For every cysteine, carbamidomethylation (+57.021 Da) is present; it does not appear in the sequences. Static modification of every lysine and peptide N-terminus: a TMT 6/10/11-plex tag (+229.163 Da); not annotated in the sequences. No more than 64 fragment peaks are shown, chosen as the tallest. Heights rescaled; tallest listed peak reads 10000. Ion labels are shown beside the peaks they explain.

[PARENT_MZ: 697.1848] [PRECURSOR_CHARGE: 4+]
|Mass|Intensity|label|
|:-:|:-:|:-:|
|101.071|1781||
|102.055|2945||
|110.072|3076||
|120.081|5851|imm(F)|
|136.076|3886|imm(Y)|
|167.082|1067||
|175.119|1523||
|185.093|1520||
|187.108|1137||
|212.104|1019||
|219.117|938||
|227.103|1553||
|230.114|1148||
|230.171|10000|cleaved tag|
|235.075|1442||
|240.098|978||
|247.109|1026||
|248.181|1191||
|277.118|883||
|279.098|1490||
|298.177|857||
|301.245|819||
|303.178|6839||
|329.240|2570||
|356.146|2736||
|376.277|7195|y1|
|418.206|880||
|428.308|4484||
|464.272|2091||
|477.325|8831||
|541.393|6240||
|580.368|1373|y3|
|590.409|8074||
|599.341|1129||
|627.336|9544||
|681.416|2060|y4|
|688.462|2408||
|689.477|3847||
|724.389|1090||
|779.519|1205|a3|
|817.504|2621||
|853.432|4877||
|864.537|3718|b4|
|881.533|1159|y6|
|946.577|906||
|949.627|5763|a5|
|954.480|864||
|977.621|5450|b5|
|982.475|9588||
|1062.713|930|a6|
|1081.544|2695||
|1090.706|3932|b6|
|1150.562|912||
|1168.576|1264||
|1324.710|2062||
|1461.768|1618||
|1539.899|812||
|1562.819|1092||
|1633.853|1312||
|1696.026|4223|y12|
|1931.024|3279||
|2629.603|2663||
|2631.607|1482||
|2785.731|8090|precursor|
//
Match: KGYGILPGFKGVTVTGFK (confidence 0.90)
Formula: C122[13C]16H221N25[15N]4O30
Monoisotopic mass: 2784.7077 Da
Mass error: +0.8 ppm
Cleavages seen: 7 of 17
Protein: Adhesion G protein-coupled receptor F5 (ADGRF5, Q8IZF2)
Location: 207-224
Organism: Homo sapiens
Measured neutral mass: 2784.710 Da

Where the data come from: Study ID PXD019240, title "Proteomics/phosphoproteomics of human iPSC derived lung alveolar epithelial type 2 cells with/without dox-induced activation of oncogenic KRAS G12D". Biological source: Homo sapiens. Experimental condition: strain: iPSC line with NKX2-1 GFP and SFTPC tdTomato reporters; material: iPSC-derived alveolar epithelial type 2 cells; genotype: doxycycline-inducible KRAS G12D in AAVS1; extract: whole proteome; tmt mix: doxycycline vs vehicle. Cleavage enzyme: trypsin. Instrument: Q Exactive HF-X. Processing: isotope clusters collapsed and converted to charge 1; other peaks left as measured.